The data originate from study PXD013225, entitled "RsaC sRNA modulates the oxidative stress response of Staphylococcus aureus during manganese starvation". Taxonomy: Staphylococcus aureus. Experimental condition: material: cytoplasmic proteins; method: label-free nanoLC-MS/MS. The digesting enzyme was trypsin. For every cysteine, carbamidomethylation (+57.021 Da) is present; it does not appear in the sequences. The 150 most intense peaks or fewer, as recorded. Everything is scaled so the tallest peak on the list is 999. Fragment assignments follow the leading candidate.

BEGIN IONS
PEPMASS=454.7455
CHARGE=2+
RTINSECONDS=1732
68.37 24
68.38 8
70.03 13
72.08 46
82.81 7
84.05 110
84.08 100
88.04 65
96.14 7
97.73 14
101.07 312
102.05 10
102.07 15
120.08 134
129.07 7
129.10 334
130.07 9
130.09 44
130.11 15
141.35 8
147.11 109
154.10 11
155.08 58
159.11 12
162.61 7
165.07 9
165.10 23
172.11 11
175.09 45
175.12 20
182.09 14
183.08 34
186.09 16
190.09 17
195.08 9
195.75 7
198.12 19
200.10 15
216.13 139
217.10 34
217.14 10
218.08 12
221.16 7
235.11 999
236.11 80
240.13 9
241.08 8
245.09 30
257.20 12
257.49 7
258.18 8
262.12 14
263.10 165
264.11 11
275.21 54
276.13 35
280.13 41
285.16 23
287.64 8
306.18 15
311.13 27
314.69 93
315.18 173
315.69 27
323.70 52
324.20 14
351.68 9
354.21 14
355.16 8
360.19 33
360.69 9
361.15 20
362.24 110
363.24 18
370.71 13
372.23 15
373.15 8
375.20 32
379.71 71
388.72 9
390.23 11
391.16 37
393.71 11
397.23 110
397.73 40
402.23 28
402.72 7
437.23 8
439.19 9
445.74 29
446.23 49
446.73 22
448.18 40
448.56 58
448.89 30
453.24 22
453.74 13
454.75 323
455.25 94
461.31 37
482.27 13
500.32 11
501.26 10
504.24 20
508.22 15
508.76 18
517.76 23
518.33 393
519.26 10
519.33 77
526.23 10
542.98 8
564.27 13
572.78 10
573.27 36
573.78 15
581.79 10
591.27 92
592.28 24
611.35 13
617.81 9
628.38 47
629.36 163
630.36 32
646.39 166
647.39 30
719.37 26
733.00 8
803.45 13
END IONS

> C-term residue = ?
Lysine [K].

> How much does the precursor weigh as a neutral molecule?
907.476 Da, found by subtracting 1.00728 from the m/z and multiplying the difference by 2.

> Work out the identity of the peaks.
y1 = 147.11 | y2 = 275.21 | y3 = 362.24 | y4 = 461.31 | y5 = 518.33 | y6 = 646.39 | y6²⁺ = 323.70 | y7²⁺ = 397.23 | b2 = 263.10 | b3 = 391.16 | b4 = 448.18 | y1-H2O = 129.10 | y1-NH3 = 130.09 | y2-H2O = 257.20 | y2-NH3 = 258.18 | y5-H2O = 500.32 | y6-H2O = 628.38 | y6-NH3 = 629.36 | y6-H2O²⁺ = 314.69 | y6-NH3²⁺ = 315.18 | y7-NH3²⁺ = 388.72 | b2-H2O = 245.09 | b3-H2O = 373.15 | a1 = 88.04 | a2 = 235.11 | parent-H2O²⁺ = 445.74 | parent-NH3²⁺ = 446.23 | parent²⁺ = 454.75 | internal QG = 186.09 | internal SK-H2O = 198.12 | internal SK = 216.13 | internal FQ = 276.13 | internal QGV = 285.16 | internal GVSK = 372.23 | immonium V = 72.08 | immonium Q-NH3 = 84.05 | immonium K-NH3 = 84.08 | immonium Q = 101.07 | immonium F = 120.08 | immonium Q isotope = 102.07 | y1-H2O isotope = 130.11 | internal SK isotope = 217.14 | a2 isotope = 236.11 | b2 isotope = 264.11 | y6-NH3²⁺ isotope = 315.69 | y6²⁺ isotope = 324.20 | y3 isotope = 363.24 | y7²⁺ isotope = 397.73 | parent-NH3²⁺ isotope = 446.73 | parent²⁺ isotope = 455.25 | y5 isotope = 519.33 | y6-NH3 isotope = 630.36 | y6 isotope = 647.39

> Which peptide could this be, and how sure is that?
1. DFQGVSKK | secure

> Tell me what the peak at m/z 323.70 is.
m/z 323.70 = y6²⁺; the last 6 residues (QGVSKK), charge 2+.

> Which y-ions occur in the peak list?
y1, y2, y3, y4, y5, y6 and y7.

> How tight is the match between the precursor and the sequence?
Against the calculated m/z of 454.7454, the error is +0.1 ppm.